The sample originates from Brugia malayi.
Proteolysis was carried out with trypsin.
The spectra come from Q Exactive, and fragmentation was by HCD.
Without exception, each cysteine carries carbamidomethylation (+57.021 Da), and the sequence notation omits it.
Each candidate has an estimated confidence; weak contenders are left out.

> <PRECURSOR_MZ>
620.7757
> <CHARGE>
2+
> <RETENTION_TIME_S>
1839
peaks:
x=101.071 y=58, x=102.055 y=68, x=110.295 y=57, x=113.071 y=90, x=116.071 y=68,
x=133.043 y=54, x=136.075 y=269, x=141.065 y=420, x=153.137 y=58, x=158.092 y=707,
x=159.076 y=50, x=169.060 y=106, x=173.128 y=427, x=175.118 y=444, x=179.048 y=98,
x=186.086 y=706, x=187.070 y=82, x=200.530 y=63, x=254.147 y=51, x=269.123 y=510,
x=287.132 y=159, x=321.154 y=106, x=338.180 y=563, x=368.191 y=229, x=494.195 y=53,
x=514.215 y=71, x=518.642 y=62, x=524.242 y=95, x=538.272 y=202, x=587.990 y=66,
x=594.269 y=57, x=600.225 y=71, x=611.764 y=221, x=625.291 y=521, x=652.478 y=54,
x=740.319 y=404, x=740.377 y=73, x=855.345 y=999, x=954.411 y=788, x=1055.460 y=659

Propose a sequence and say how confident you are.
NATVDDTGEYR
ID confidence: 0.99

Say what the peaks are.
102.055,immonium E
136.075,immonium Y
141.065,int TG-H2O
158.092,a2
159.076,int TG
169.060,b2-NH3
175.118,y1
186.086,b2
187.070,int GE
269.123,b3-H2O
287.132,b3
321.154,y2-NH3
338.180,y2
368.191,b4-H2O
524.242,y4
611.764,precursor-H2O++
625.291,y5
740.319,y6
855.345,y7
954.411,y8
1055.460,y9

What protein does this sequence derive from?
Immunoglobulin I-set domain containing protein (Bm2092, A0A4E9FFJ6), residues 3516 to 3526 (not unique: other genes encoding it, 2).

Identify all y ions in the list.
y1, y2, y4, y5, y6, y7, y8 and y9.

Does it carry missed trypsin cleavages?
Zero missed sites.

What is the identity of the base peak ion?
Peak at m/z 855.345, assigned y7: the last 7 residues (DDTGEYR), charge 1+.